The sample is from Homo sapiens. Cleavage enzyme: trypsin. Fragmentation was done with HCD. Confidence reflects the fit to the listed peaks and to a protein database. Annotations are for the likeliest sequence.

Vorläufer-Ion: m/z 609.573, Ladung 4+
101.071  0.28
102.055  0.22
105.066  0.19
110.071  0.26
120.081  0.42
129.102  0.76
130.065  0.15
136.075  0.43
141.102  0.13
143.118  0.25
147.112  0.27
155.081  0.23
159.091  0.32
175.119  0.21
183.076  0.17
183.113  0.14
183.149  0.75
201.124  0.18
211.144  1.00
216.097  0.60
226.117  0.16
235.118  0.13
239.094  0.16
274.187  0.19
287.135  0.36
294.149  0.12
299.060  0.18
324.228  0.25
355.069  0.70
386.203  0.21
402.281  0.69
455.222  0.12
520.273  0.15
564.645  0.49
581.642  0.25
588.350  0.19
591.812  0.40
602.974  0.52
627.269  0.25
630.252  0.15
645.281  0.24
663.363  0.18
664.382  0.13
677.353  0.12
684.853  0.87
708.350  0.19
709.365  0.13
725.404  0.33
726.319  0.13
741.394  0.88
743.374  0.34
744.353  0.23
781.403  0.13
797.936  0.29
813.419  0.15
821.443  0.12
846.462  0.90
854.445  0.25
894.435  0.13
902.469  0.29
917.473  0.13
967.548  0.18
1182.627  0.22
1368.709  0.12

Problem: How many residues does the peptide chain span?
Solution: It contains 22 residues.

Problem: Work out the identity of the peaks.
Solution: {"211.144": "int(PL)", "846.462": "y14²⁺", "741.394": "y12²⁺", "684.853": "y11²⁺", "129.102": "y1-H2O", "183.149": "int(PL-CO)", "402.281": "y3", "216.097": "b2", "564.645": "y14³⁺", "591.812": "y10²⁺", "287.135": "b3", "725.404": "y6", "159.091": "W immonium", "797.936": "y13²⁺", "101.071": "Q immonium", "147.112": "y1", "110.071": "H immonium", "324.228": "int(PLI)", "854.445": "y7", "627.269": "b7-H2O", "645.281": "b7", "744.353": "b8", "102.055": "E immonium", "1182.627": "y10", "386.203": "b4", "588.350": "y5", "1368.709": "y11"}

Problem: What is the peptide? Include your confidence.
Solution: SQAVGDSVPLIWSQLEHADVRK
Chance of being right: 99%

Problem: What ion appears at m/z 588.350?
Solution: m/z 588.350 corresponds to y5, i.e. the last 5 residues (ADVRK), charge 1+.

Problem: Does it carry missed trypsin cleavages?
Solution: 1 missed, following R21.

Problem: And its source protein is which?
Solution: Golgi-associated RAB2 interactor protein 5B (GARIN5B, Q8N5Q1), residues 226 to 247.

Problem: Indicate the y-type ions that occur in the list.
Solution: y1, y3, y5, y6, y7, y10, y11, y12, y13 and y14.